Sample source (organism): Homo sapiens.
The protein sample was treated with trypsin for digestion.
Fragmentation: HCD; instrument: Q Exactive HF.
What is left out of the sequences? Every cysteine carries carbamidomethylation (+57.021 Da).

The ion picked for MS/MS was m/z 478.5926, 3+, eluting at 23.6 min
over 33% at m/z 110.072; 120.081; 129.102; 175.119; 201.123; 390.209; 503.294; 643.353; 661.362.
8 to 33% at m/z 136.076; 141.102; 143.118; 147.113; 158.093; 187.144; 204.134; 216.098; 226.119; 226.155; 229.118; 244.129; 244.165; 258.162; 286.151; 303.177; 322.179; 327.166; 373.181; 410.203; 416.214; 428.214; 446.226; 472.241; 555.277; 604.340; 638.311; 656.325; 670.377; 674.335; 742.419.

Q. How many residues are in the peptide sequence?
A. Length: 13 residues.

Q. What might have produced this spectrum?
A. DIKDTTVGTLSQR (99%)

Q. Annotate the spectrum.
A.
y1-NH3: 158.09
y1: 175.12
a2: 201.12
int SQ: 216.10
b2: 229.12
int KD: 244.13
y2-NH3: 286.15
y2: 303.18
y6-H2O^2+: 322.18
y3-NH3: 373.18
y3: 390.21
int KDTT: 446.23
b4: 472.24
y4: 503.29
b5-H2O: 555.28
y5: 604.34
y6-H2O: 643.35
b6-H2O: 656.33
y6: 661.36
b6: 674.34
y7-H2O: 742.42